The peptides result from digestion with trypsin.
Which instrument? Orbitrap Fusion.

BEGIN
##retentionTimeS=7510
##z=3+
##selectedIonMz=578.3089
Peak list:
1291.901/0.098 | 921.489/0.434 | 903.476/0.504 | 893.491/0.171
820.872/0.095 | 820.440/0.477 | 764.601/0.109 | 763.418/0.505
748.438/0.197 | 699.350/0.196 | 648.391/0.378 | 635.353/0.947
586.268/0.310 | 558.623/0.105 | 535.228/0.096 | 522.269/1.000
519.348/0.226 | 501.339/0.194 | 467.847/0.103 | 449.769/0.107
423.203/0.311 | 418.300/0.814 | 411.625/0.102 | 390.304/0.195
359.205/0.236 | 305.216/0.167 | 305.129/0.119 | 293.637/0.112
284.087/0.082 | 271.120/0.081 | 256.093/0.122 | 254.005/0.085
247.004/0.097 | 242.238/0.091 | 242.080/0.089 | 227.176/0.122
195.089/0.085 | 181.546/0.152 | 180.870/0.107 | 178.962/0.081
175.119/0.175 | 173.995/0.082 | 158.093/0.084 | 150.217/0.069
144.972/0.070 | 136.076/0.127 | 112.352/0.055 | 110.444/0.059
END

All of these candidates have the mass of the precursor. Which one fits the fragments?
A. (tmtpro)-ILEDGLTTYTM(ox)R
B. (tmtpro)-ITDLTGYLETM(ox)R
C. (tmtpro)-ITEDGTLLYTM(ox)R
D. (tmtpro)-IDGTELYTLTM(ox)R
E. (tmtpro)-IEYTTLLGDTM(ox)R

Answer: C
The b and y ion matches total 5 for A, 4 for B, 11 for C, 4 for D and 3 for E.

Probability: 0.99
Explained peaks: 175.119 y1+; 423.203 y3+; 586.268 y4+; 293.637 y4++; 699.350 y5+; 418.300 b1+; 519.348 b2+; 648.391 b3+; 763.418 b4+; 820.440 b5+; 921.489 b6+; 158.093 y1-NH3+; 305.129 y2-NH3+; 359.205 y3-CH4SO+; 522.269 y4-CH4SO+; 635.353 y5-CH4SO+; 748.438 y6-CH4SO+; 501.339 b2-H2O+; 903.476 b6-H2O+; 390.304 a1+; 893.491 a6+; 227.176 int LL; 136.076 imm. Y; 305.216 cleaved tag